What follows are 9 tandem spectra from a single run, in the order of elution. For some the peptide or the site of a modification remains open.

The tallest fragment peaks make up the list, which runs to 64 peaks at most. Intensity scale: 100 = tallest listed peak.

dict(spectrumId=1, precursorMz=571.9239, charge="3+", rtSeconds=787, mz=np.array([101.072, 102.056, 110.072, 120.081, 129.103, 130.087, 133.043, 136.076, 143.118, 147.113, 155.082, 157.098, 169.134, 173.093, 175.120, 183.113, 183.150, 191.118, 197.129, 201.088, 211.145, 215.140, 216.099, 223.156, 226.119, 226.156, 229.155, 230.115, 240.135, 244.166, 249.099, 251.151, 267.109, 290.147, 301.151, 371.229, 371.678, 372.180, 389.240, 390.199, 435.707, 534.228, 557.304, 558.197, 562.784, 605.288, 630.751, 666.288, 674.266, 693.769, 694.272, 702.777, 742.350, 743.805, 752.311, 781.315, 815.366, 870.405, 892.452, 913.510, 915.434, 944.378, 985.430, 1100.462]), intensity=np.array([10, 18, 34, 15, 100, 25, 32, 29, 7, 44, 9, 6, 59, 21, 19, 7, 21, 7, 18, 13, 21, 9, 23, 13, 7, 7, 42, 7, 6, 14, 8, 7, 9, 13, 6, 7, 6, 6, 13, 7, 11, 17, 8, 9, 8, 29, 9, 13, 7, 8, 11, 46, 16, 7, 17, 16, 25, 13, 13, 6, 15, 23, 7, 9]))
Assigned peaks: 101.072 imm(Q); 102.056 imm(E); 110.072 imm(H); 129.103 y1-18; 130.087 y1-17; 133.043 imm(C(cam)); 147.113 y1; 183.150 a2; 211.145 b2; 371.678 y6^2+; 390.199 y3; 435.707 y8^2+; 534.228 y15^3+; 605.288 y5; 630.751 y11^2+; 674.266 y12^2+; 693.769 y13-18^2+; 694.272 y13-18^2+ 13C; 702.777 y13^2+; 742.350 y6; 743.805 y14-17^2+; 752.311 y14^2+; 870.405 y8; 985.430 y9; 1100.462 y10
Putative IDs:
1. LPVGSC[+57.0215]DDGAHSQNEK, probability 99%

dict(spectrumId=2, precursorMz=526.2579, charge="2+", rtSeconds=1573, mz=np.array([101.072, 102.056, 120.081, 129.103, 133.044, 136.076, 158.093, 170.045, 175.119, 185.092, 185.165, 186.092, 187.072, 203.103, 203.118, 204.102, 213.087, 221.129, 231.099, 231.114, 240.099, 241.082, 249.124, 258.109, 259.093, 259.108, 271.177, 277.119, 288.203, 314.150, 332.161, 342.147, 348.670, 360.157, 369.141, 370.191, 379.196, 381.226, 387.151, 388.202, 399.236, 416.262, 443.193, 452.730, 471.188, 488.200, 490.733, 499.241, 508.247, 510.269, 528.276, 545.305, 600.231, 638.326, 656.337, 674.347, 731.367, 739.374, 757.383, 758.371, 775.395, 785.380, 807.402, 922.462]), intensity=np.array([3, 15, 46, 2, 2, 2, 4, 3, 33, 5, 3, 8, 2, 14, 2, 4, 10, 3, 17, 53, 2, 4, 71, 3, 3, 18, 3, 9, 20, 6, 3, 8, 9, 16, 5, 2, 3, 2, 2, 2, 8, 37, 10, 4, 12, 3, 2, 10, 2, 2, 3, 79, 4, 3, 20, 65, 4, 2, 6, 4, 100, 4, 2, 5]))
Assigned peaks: none made
Putative IDs: unidentified

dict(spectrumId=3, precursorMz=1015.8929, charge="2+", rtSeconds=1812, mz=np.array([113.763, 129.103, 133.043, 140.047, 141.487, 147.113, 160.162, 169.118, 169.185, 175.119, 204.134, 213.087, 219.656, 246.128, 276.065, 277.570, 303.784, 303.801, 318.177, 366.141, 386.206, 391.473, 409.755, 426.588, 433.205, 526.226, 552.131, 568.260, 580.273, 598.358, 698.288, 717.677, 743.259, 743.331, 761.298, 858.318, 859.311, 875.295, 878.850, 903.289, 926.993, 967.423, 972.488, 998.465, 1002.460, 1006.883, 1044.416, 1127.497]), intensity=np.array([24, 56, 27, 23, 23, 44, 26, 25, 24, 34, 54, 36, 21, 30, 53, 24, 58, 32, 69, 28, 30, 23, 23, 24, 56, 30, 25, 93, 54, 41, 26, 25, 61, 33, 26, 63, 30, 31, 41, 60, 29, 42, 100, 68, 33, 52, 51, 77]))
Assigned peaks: 129.103 y1-18; 133.043 a1; 147.113 y1; 204.134 y2; 246.128 a2; 318.177 y3; 433.205 y4; 580.273 y5; 743.259 b6; 743.331 y6; 875.295 a7; 878.850 y15^2+; 903.289 b7; 1006.883 precursor-17^2+; 1127.497 y10
Putative IDs:
1. C[+57.0215]LDGC[+57.0215]HC[+57.0215]PTGEYFDNGK via the M+1 peak, probability 90%

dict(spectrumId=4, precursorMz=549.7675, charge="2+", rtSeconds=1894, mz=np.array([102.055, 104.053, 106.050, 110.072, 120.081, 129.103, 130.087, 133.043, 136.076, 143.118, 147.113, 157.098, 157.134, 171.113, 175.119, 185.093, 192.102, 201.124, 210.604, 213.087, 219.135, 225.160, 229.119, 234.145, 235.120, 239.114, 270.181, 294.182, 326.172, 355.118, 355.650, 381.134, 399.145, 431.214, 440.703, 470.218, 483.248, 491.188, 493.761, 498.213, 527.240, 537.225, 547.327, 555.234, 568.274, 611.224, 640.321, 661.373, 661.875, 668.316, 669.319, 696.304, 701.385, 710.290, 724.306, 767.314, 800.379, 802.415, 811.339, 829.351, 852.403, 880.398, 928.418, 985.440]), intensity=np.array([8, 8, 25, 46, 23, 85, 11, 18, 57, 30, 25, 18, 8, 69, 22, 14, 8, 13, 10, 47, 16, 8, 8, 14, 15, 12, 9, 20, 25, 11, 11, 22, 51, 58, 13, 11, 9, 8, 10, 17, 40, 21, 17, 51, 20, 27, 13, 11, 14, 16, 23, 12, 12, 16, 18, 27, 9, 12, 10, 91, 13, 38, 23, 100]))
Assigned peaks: 106.050 y1; 110.072 imm(H); 133.043 imm(C(cam)); 143.118 a2; 171.113 b2; 201.124 y2-18; 219.135 y2; 270.181 b3; 326.172 int(PDL); 381.134 int(C[+57.0215]TH-18); 399.145 int(C[+57.0215]TH); 431.214 y4; 440.703 b8^2+; 498.213 int(VC[+57.0215]TH); 568.274 y5; 640.321 a6; 668.316 b6; 669.319 y6; 811.339 y7-18; 829.351 y7; 852.403 a8; 880.398 b8; 928.418 y8; 985.440 y9
Putative IDs:
1. LGVC[+57.0215]THPDLS, probability 99%

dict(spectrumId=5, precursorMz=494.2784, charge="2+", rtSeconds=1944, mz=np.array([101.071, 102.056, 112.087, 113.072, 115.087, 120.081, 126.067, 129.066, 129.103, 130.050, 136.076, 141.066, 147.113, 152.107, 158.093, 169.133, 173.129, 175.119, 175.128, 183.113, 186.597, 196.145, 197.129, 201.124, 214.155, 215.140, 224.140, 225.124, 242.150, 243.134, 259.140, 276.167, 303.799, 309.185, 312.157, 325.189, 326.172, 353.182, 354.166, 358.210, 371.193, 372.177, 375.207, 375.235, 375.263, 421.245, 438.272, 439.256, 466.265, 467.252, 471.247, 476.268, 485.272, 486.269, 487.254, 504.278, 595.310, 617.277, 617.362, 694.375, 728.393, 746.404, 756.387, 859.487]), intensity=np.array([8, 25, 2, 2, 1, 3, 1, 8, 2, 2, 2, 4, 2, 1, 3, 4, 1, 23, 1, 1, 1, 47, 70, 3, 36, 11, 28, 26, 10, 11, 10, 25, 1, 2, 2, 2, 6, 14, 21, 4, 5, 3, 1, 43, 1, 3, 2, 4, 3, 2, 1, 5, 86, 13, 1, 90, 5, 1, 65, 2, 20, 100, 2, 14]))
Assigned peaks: none made
Putative IDs: unassigned

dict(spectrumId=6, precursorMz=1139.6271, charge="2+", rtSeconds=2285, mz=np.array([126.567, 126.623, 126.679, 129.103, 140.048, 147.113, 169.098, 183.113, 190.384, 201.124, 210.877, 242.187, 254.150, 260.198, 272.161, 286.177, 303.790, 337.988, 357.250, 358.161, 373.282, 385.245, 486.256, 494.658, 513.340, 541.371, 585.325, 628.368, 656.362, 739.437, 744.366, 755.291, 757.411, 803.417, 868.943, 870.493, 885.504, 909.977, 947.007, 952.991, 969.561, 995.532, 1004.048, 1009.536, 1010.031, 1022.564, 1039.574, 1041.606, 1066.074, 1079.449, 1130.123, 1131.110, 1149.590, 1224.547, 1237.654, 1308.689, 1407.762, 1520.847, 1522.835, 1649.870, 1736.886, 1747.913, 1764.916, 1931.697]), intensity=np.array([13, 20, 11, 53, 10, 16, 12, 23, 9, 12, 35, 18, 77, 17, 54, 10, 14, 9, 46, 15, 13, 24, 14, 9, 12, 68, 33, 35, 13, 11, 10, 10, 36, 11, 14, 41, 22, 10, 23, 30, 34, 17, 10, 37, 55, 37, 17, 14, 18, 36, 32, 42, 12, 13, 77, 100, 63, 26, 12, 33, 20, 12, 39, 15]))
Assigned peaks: 129.103 y1-18; 147.113 y1; 169.098 int(PA); 183.113 b2-18; 201.124 b2; 242.187 y2-18; 254.150 b3-18; 260.198 y2; 272.161 b3; 286.177 int(TAL); 357.250 a4; 358.161 int(DEL); 373.282 y3; 385.245 b4; 486.256 int(LKDE); 513.340 b5; 541.371 y5; 628.368 b6; 739.437 y7-17; 757.411 b7; 868.943 b16^2+; 870.493 b8; 885.504 y8; 947.007 y17^2+; 952.991 b18^2+; 969.561 b9; 1009.536 b19^2+; 1010.031 b19^2+ 13C; 1022.564 y9; 1066.074 b20^2+; 1130.123 precursor-18^2+; 1237.654 y11; 1308.689 y12; 1407.762 y13; 1520.847 y14; 1736.886 b16; 1764.916 y16
Putative IDs:
1. VTALKDELVASQHEQSPAIIK via the M+1 peak, probability 99%

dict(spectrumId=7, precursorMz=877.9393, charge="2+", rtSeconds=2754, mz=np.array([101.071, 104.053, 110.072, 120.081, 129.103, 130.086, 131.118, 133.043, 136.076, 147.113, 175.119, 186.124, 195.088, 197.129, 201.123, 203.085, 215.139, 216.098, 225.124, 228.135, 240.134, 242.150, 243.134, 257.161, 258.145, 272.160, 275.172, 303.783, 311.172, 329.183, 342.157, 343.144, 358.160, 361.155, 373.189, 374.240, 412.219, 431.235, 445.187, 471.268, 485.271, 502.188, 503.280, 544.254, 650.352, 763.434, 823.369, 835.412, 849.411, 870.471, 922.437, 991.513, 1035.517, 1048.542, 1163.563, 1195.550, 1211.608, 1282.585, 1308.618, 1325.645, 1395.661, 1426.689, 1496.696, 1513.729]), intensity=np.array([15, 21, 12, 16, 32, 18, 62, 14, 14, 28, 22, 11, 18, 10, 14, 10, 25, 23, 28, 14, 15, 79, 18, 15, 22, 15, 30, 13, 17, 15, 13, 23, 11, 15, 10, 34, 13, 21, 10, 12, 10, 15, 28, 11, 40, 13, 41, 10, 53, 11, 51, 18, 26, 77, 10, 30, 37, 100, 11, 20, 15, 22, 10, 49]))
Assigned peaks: 101.071 imm(Q); 120.081 imm(F); 129.103 y1-18; 130.086 y1-17; 136.076 imm(Y); 147.113 y1; 216.098 int(QS); 225.124 b2-17; 228.135 int(NL); 242.150 b2; 257.161 y2-18; 258.145 y2-17; 275.172 y2; 311.172 b3-18; 329.183 b3; 374.240 y3; 412.219 b4-18; 485.271 y4-18; 503.280 y4; 650.352 y5; 763.434 y6; 991.513 y8; 1048.542 y9; 1211.608 y10; 1308.618 y11-17; 1325.645 y11; 1426.689 y12; 1496.696 y13-17; 1513.729 y13
Putative IDs:
1. LQSTNYGNNLFEVQK, probability 99%

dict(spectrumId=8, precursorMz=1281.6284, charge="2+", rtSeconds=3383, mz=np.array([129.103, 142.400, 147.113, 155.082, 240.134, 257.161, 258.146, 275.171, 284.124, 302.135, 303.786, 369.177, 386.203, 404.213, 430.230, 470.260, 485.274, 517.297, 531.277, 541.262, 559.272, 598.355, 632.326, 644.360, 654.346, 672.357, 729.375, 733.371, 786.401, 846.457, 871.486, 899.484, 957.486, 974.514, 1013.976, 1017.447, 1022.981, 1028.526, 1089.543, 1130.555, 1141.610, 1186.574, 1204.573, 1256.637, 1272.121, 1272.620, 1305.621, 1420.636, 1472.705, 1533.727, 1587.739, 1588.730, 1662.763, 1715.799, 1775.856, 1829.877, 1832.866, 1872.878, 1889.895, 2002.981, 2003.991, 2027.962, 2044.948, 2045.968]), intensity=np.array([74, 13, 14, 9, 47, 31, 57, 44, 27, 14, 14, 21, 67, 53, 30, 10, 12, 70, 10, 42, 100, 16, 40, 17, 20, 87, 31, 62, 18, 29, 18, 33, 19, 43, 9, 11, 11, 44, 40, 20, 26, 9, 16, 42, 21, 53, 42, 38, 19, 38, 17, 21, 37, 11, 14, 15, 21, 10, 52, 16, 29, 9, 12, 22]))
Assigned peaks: 129.103 y1-18; 147.113 y1; 155.082 b2-18; 257.161 y2-18; 258.146 y2-17; 275.171 y2; 284.124 b3-18; 302.135 b3; 386.203 y3-18; 404.213 y3; 430.230 b4; 517.297 y4; 531.277 a5; 541.262 b5-18; 559.272 b5; 632.326 y5; 644.360 a6; 654.346 b6-18; 672.357 b6; 729.375 b7; 733.371 y6; 786.401 b8; 846.457 y7; 871.486 a9; 899.484 b9; 957.486 y8-17; 974.514 y8; 1013.976 b19-18^2+; 1022.981 b19^2+; 1028.526 b10; 1089.543 y9; 1130.555 y20^2+; 1141.610 b11; 1204.573 y10; 1256.637 b12; 1272.121 precursor-18^2+; 1272.620 precursor-17^2+; 1305.621 y11; 1420.636 y12; 1472.705 b14; 1533.727 y13; 1587.739 b15; 1588.730 b15 13C; 1662.763 y14; 1715.799 b16; 1775.856 y15; 1832.866 y16; 1872.878 y17-17; 1889.895 y17; 2002.981 y18; 2003.991 y18 13C; 2044.948 b19; 2045.968 b19 13C
Putative IDs:
1. ATEKELGGLELDTDDQLTN[+0.9840]IEQK via the M+1 peak, probability 90%

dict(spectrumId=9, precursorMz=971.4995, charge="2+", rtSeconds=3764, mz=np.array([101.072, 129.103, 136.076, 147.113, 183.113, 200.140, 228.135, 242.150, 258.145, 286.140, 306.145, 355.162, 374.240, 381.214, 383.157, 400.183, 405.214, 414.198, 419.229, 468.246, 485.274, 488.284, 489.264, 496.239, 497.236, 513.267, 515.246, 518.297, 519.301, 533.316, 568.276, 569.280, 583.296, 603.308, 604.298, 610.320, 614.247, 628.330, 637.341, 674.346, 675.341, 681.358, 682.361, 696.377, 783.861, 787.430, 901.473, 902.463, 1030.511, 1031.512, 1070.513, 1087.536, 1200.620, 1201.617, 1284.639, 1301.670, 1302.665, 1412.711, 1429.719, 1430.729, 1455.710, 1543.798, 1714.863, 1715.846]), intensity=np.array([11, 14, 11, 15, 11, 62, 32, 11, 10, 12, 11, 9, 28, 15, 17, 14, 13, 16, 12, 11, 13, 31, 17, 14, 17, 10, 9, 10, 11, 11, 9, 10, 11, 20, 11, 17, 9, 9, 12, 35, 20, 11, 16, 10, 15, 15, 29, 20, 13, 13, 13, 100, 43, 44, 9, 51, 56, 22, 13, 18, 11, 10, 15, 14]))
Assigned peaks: 101.072 imm(Q); 129.103 y1-18; 147.113 y1; 200.140 a2; 228.135 b2; 242.150 int(LQ); 286.140 int(LN[+0.9840]G); 374.240 y4; 383.157 b4-17; 400.183 b4; 414.198 int(N[+0.9840]GLQ); 485.274 a5; 488.284 y5; 496.239 b5-17; 513.267 b5; 603.308 y6; 674.346 y7; 787.430 y8; 901.473 y9; 1030.511 y10; 1031.512 y10 13C; 1070.513 y11-17; 1087.536 y11; 1200.620 y12; 1201.617 y12 13C; 1284.639 y13-17; 1301.670 y13; 1302.665 y13 13C; 1412.711 y14-17; 1429.719 y14; 1430.729 y14 13C; 1714.863 y17
Putative IDs:
1. NLN[+0.9840]GLQTLGENIADNGGIK, probability 98%

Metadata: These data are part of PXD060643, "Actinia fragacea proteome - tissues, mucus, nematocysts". The material is from Actinia fragacea. Recorded for this sample: extract: SDT buffer protein extract, trypsin digest. The enzyme used for digestion was trypsin. Spectra were recorded on Q Exactive HF using HCD fragmentation.